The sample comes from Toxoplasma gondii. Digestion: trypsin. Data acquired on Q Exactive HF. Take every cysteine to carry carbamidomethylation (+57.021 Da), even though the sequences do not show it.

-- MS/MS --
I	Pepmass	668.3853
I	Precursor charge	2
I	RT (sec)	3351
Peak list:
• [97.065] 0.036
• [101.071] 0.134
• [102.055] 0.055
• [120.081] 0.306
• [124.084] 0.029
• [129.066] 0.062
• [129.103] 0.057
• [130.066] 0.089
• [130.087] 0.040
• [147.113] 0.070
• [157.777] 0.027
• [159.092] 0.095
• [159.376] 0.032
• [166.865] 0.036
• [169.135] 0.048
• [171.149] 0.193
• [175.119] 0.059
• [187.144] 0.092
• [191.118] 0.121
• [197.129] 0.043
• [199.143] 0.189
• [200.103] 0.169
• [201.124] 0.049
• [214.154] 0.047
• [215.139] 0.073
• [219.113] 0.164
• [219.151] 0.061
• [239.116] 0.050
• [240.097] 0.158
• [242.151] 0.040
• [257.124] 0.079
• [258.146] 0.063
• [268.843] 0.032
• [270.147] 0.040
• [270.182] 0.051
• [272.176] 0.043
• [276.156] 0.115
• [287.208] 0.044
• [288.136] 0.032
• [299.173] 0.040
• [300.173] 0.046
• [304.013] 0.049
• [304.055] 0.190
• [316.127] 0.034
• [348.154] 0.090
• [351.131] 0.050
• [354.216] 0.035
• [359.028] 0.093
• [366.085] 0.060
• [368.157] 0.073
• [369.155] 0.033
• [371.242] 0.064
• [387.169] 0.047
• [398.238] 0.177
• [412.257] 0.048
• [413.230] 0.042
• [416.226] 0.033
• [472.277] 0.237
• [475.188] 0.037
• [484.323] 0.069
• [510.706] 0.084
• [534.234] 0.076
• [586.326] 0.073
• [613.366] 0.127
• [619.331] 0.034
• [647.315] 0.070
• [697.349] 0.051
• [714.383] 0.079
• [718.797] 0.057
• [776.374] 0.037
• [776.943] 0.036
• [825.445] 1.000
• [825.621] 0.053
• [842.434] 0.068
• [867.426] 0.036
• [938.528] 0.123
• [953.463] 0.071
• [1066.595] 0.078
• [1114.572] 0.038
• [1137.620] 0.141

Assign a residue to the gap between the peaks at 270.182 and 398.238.
With a residue mass of 128.059, glutamine (Q) matches the gap of 128.056.

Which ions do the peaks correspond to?
175.119 -> y1, 371.242 -> y3, 484.323 -> y4, 613.366 -> y5, 825.445 -> y7, 413.230 -> y7 2+, 938.528 -> y8, 1066.595 -> y9, 1137.620 -> y10, 199.143 -> b2, 270.182 -> b3, 398.238 -> b4, 354.216 -> y3-NH3, 171.149 -> a2, 299.173 -> VAQ internal, 412.257 -> VAQI internal, 101.071 -> Imm-Q, 102.055 -> Imm-E

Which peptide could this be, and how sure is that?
{"VVAQIPDEIPVR": "99%"}
Probably co-isolated: FAEWLEQQQQQNPVEK, 3+, precursor 667.99. Ions: 147.113 -> y1, 219.113 -> b2, 276.156 -> y2, 348.154 -> b3, 472.277 -> y4, 534.234 -> b4, 647.315 -> b5, 842.434 -> y7